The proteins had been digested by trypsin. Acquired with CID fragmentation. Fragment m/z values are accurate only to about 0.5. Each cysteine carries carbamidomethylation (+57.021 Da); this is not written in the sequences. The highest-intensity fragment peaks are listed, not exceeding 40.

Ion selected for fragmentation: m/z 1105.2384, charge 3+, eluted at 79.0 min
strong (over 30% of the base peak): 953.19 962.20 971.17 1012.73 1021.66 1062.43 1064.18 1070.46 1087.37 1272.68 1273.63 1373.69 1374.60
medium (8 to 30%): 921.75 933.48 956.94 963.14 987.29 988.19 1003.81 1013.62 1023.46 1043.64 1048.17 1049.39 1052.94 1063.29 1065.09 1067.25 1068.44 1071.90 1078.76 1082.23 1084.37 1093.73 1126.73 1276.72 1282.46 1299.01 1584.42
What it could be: {"QPAGPKPGFMVEGTTIETVTPIPYDVVNDLK": "60%"}
Neutral mass: 3312.693 Da
Explained peaks: 921.75 (b18 2+), 962.20 (b19-H2O 2+), 971.17 (b19 2+), 1012.73 (b20-H2O 2+), 1021.66 (b20 2+), 1062.43 (y9), 1063.29 (y9 13C), 1070.46 (b21 2+), 1126.73 (b22 2+), 1272.68 (y11), 1273.63 (y11 13C), 1373.69 (y12), 1374.60 (y12 13C), 1584.42 (b30 2+ or y30-H2O 2+)